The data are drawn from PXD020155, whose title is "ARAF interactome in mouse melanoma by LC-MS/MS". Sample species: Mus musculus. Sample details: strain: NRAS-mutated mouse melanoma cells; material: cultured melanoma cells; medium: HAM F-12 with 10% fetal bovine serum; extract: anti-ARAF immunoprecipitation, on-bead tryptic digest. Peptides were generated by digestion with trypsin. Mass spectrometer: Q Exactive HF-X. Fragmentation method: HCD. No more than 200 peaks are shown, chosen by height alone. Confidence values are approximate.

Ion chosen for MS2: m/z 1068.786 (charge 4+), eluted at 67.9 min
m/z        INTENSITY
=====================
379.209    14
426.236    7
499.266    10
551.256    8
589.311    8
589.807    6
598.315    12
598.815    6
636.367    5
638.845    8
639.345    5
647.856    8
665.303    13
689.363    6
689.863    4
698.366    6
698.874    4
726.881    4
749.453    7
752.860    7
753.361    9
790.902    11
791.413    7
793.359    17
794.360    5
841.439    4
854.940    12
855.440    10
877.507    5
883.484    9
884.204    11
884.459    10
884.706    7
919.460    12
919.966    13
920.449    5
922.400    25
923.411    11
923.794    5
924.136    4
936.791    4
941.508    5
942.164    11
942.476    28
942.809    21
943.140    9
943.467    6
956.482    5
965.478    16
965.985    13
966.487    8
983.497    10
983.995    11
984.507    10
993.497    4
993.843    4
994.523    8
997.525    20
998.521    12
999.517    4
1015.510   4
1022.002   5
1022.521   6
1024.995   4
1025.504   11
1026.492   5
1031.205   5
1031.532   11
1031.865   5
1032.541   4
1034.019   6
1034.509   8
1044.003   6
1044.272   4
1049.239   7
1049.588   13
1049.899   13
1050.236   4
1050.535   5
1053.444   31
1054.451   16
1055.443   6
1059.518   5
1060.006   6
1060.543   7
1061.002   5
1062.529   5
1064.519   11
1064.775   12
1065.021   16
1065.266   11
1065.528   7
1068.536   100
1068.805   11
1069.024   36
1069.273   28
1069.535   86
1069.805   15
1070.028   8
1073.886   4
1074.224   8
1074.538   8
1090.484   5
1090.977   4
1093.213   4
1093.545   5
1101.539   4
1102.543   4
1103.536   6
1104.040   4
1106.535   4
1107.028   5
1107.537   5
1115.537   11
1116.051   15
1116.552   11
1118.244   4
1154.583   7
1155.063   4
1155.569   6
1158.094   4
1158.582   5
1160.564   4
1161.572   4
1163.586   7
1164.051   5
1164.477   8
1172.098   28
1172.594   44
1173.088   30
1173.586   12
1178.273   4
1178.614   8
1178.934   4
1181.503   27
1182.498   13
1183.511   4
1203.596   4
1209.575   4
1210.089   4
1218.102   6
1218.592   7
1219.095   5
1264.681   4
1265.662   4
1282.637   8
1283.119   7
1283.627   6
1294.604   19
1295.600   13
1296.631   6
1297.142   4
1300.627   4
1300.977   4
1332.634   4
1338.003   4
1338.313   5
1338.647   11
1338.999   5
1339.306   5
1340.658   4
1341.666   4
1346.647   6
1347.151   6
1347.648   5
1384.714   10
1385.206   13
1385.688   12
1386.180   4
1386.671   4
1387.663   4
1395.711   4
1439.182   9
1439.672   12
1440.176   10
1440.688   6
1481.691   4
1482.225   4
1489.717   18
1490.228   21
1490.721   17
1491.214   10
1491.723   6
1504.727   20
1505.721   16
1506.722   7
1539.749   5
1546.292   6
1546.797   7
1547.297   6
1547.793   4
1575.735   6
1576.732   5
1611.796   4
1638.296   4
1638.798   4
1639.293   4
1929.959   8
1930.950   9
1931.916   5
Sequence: IFLSERHNPTVTGQQEQTYLPKEAPILQMEQNGDFGR - 99%
Theoretical neutral mass: 4271.1070 Da; Bonds covered: 24 of 36; Species: Mus musculus; Measured neutral mass: 4271.115 Da; Residues whose order the peaks leave open: I1-F2, L3-H7, P9-T10, P21-E23, P25-I26, G33-D34, F35-R37
Labelled peaks: 379.209 is y_3, 426.236 is int PKEA, 499.266 is b_8(2+), 551.256 is y_5, 589.311 is b_10-H2O(2+), 589.807 is b_10-H2O(2+) isotope, 598.315 is b_10(2+), 598.815 is b_10(2+) isotope, 636.367 is int PKEAPI, 638.845 is b_11-H2O(2+), 639.345 is b_11-H2O(2+) isotope, 647.856 is b_11(2+), 665.303 is y_6, 689.363 is b_12-H2O(2+), 689.863 is b_12-H2O(2+) isotope, 698.366 is b_12(2+), 698.874 is b_12(2+) isotope, 726.881 is b_13(2+), 752.860 is y_13(2+), 753.361 is y_13(2+) isotope, 790.902 is b_14(2+), 793.359 is y_7, 794.360 is y_7 isotope, 854.940 is b_15(2+), 855.440 is b_15(2+) isotope, 883.484 is b_7, 919.460 is b_16(2+), 919.966 is b_16(2+) isotope, 922.400 is y_8, 923.411 is y_8 isotope, 956.482 is y_17-H2O(2+), 965.478 is y_17(2+), 965.985 is y_17(2+) isotope, 966.487 is y_17(2+) 2nd isotope, 983.497 is b_17(2+), 983.995 is b_17(2+) isotope, 993.497 is b_26(3+), 997.525 is b_8, 998.521 is b_8 isotope, 999.517 is b_8 2nd isotope, 1022.002 is y_18(2+), 1024.995 is b_18-H2O(2+), 1025.504 is b_18-NH3(2+), 1026.492 is y_27(3+), 1031.205 is b_27(3+), 1031.532 is b_27(3+) isotope, 1031.865 is b_27(3+) 2nd isotope, 1034.019 is b_18(2+), 1053.444 is y_9, 1054.451 is y_9 isotope, 1064.519 is precursor-NH3(4+), 1064.775 is precursor-NH3(4+) isotope, 1065.021 is precursor-NH3(4+) 2nd isotope, 1065.266 is precursor-NH3(4+) 3rd isotope, 1073.886 is b_28(3+), 1074.224 is b_28(3+) isotope, 1103.536 is y_19(2+), 1104.040 is y_19(2+) isotope, 1106.535 is b_19-H2O(2+), 1107.028 is b_19-H2O(2+) isotope, 1107.537 is b_19-H2O(2+) 2nd isotope, 1115.537 is b_19(2+), 1163.586 is b_20-NH3(2+), 1164.477 is y_10-NH3, 1172.098 is b_20(2+), 1172.594 is b_20(2+) isotope, 1173.088 is b_20(2+) 2nd isotope, 1173.586 is b_20(2+) 3rd isotope, 1181.503 is y_10, 1182.498 is y_10 isotope, 1183.511 is y_10 2nd isotope, 1209.575 is y_21-NH3(2+), 1218.102 is y_21(2+), 1282.637 is y_22(2+), 1294.604 is y_11, 1295.600 is y_11 isotope, 1338.003 is y_35(3+), 1340.658 is b_23-NH3(2+), 1346.647 is y_23(2+), 1347.151 is y_23(2+) isotope, 1347.648 is y_23(2+) 2nd isotope, 1384.714 is b_24(2+), 1385.206 is b_24(2+) isotope, 1395.711 is b_12, 1439.182 is y_25(2+), 1439.672 is y_25(2+) isotope, 1440.176 is y_25(2+) 2nd isotope, 1440.688 is y_25(2+) 3rd isotope, 1489.717 is y_26(2+), 1490.228 is y_26(2+) isotope, 1490.721 is y_26(2+) 2nd isotope, 1491.214 is y_26(2+) 3rd isotope, 1504.727 is y_13, 1505.721 is y_13 isotope, 1506.722 is y_13 2nd isotope, 1546.292 is b_27(2+), 1546.797 is b_27(2+) isotope, 1547.297 is b_27(2+) 2nd isotope, 1547.793 is b_27(2+) 3rd isotope, 1575.735 is y_14, 1576.732 is y_14 isotope, 1638.296 is y_29(2+), 1638.798 is y_29(2+) isotope, 1639.293 is y_29(2+) 2nd isotope, 1929.959 is y_17, 1930.950 is y_17 isotope